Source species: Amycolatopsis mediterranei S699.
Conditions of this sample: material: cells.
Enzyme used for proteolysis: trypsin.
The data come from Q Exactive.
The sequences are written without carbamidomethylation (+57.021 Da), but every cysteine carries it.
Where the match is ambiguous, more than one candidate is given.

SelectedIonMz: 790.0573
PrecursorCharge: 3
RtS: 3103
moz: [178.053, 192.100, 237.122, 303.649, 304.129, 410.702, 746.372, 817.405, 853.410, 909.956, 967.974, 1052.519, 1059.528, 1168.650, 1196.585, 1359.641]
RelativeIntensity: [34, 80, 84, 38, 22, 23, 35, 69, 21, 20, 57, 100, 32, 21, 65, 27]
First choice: YTGLDLQFAYHEIASQNLER
P(correct): 90%
Lower-ranked matches: n/a
PTMs: none
Chemical formula: C106H158N28O34
Calculated monoisotopic mass: 2367.1495 Da
Precursor error: +0.2 ppm
Share of listed intensity explained: 65%
Backbone bonds with an ion: 8 of 19
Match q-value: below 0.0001
Protein match: Proteasome component (RAM_24920, A0A9R0NZG7)
Measured neutral mass: 2367.150 Da
What each peak is:
* 237.122 = a2
* 304.129 = b3-H2O
* 746.372 = y6
* 817.405 = y7
* 853.410 = y14^2+
* 909.956 = y15^2+
* 1052.519 = y18^2+
* 1059.528 = y9
* 1196.585 = y10
* 1359.641 = y11